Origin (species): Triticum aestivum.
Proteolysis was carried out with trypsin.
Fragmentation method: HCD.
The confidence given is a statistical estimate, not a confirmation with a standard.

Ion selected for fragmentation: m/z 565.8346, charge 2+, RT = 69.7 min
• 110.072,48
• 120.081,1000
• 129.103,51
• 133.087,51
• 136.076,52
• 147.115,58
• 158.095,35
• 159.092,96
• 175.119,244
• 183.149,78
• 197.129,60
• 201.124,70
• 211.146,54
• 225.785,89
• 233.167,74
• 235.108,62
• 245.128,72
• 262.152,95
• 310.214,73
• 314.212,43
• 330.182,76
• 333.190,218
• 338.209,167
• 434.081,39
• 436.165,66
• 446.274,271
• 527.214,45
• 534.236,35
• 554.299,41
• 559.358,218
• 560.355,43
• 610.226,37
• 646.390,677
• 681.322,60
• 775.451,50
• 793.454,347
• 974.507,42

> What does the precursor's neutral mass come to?
Evaluating 2 × (m/z − 1.00728) gives 1129.655 Da.

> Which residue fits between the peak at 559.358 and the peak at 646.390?
gap=87.032; residue=serine (S); residue mass=87.032

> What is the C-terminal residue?
Arginine (R).

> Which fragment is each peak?
y1 +R (175.119), y2 +S (262.152), y3 +A (333.190), y4 +L (446.274), y5 +L (559.358), y6 +S (646.390), y7 +F (793.454), b3 +(pyro)-QLL (338.209), y1-NH3 (158.095), y2-NH3 (245.128), y7-H2O (775.451), b5-H2O (554.299), a2 (197.129), a3 (310.214), int SL (201.124), int FS (235.108), immonium F (120.081)

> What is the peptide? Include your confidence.
(pyro)-QLLFSLLASR [99%]

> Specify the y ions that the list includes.
y1, y2, y3, y4, y5, y6 and y7.

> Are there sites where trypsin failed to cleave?
No missed cleavages.

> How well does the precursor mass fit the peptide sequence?
Compared with the calculated m/z (565.8320), the error amounts to +4.5 ppm.

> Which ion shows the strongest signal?
m/z 120.081, ion immonium F, the immonium ion of phenylalanine.